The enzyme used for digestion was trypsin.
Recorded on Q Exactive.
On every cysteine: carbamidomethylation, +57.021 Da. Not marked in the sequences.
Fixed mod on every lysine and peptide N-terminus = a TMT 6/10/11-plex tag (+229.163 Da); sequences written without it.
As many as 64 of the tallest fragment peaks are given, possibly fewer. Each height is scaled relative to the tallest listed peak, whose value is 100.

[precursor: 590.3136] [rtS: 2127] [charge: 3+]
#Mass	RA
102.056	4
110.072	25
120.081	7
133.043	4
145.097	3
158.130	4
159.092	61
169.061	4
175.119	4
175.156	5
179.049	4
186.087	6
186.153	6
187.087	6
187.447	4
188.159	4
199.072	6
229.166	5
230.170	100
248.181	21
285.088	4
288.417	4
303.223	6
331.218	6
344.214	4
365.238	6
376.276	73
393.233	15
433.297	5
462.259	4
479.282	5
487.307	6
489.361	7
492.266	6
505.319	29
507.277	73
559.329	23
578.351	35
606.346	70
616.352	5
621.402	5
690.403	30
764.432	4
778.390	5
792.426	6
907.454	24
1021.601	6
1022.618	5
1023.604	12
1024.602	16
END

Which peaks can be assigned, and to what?
  376.276 y1
  505.319 y2
  690.403 y4
  393.233 b1
  507.277 b2
  606.346 b3
  792.426 b4
  907.454 b5
  487.307 y2-H2O
  616.352 y3-NH3
  365.238 a1
  479.282 a2
  578.351 a3
  764.432 a4
  186.087 int(GQ)
  102.056 immonium E
  159.092 immonium W
  230.170 tag ion

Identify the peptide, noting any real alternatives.
YNVWDTAGQEK (prob. 0.99)

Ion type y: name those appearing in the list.
y1, y2 and y4.

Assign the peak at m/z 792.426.
Ion: b4. m/z: 792.426. Corresponds to the first 4 residues (YNVW), charge 1+.

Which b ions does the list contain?
b1, b2, b3, b4 and b5.